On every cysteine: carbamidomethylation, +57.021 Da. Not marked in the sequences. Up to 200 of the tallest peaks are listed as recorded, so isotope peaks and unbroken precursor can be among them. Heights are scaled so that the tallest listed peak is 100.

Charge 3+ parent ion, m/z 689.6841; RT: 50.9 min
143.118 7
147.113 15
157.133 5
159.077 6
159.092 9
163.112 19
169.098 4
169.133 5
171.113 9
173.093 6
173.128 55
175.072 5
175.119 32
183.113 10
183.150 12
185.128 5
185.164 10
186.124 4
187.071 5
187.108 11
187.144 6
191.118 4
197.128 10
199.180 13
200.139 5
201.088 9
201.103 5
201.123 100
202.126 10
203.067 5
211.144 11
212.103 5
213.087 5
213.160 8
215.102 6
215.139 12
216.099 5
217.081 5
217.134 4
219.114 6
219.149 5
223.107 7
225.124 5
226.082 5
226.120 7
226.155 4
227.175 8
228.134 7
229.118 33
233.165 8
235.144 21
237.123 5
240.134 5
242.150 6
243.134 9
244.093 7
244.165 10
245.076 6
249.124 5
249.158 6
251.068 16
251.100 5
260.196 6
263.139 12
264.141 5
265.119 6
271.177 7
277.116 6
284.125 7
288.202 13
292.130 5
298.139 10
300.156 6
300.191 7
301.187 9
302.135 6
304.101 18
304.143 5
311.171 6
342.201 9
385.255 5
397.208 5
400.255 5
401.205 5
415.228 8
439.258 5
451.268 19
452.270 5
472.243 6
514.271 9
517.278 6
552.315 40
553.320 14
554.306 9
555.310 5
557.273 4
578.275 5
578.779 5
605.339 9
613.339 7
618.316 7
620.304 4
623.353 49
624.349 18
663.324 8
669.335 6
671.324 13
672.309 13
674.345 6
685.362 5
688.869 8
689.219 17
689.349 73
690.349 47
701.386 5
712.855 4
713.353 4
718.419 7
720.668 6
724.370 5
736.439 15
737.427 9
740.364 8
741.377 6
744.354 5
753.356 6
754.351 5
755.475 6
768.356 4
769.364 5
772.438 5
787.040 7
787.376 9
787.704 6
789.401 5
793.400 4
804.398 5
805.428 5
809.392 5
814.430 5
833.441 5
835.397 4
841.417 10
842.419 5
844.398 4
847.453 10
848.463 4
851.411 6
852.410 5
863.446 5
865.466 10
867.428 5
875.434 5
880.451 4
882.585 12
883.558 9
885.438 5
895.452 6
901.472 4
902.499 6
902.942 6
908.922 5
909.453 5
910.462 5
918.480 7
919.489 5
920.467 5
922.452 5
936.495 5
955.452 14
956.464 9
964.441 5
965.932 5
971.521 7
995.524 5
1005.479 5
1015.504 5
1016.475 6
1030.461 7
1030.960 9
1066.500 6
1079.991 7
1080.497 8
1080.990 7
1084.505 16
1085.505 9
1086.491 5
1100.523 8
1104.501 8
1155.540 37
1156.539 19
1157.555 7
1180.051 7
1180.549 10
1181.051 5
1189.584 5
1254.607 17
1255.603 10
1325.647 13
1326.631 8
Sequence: DLIDSVVAVAENTADEHIR
ID confidence: 99%
Other contenders: none in contention
PTMs: none
Molecular formula: C87H143N25O33
Error: +1.2 ppm
Explained intensity: 24%
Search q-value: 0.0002
Stretches of unproven order: D1-L2, D4-V6, E16-H17
Identified fragments:
  175.119 y(1)
  288.202 y(2)
  554.306 y(4)
  669.335 y(5)
  740.364 y(6)
  841.417 y(7)
  955.452 y(8)
  1084.505 y(9)
  1155.540 y(10)
  578.275 y(10)^2
  1254.607 y(11)
  1325.647 y(12)
  663.324 y(12)^2
  712.855 y(13)^2
  229.118 b(2)
  342.201 b(3)
  271.177 y(2)-17
  1066.500 y(9)-18
  201.123 a(2)
  242.150 internal-AVA
  284.125 internal-DSV-18
  300.156 internal-VAE
  302.135 internal-DSV
  401.205 internal-DSVV
  202.126 a(2) 13C
  555.310 y(4) 13C
  578.779 y(10)^2 13C
  713.353 y(13)^2 13C
  842.419 y(7) 13C
  956.464 y(8) 13C
  1085.505 y(9) 13C
  1156.539 y(10) 13C
  1255.603 y(11) 13C

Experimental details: Taxonomy: Pocillopora acuta. The study asks which coral proteins change at the onset of metamorphosis, from swimming planula to the metamorphosis-committed settler (stage 4). Pools of larvae from distinct brooding Pocillopora acuta parent colonies were sampled at both stages to consider maternal carry-over effects. Experimental condition: material: whole larvae (pool of 10); time: stage 4 settler. Proteins were proteolysed with trypsin. Which instrument and fragmentation? Q Exactive HF and HCD.